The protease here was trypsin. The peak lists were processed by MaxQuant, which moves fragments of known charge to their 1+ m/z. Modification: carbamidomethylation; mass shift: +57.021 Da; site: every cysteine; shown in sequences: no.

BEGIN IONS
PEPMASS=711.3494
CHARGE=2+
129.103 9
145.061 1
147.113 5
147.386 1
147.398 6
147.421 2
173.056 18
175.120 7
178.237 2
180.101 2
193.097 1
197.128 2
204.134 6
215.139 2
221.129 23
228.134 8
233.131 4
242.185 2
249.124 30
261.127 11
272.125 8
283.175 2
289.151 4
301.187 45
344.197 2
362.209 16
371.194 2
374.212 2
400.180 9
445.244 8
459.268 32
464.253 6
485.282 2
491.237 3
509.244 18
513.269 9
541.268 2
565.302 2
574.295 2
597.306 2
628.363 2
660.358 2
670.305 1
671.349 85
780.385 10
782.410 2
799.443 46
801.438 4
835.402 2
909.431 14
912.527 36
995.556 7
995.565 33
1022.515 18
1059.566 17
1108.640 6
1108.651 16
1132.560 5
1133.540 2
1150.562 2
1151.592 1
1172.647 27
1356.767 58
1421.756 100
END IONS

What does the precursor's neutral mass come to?
1420.684 Da; that is (m/z − 1.00728) times 2.

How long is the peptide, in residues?
It contains 12 residues.

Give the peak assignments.
y1 +K 147.11 | y2 +G 204.13 | y3 +P 301.19 | y4 +Y 464.25 | y5 +T 565.30 | y7 +SQ 780.39 | y8 +E 909.43 | y9 +L 1022.52 | y10 +Q 1150.56 | b1 +[Carbamyl]-E 173.06 | b2 +V 272.13 | b3 +Q 400.18 | b4 +L 513.27 | y1-H2O 129.10 | y3-H2O 283.18 | y10-H2O 1132.56 | y10-NH3 1133.54 | a1 145.06

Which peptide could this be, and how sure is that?
[Carbamyl]-EVQLESQTYPGK
Confidence: good, 90%

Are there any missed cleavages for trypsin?
No, none.

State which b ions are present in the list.
b1, b2, b3 and b4.

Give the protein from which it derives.
LDLR chaperone boca-like (LOC113498965, A0A7E5W366, Trichoplusia ni), residues 162 to 173.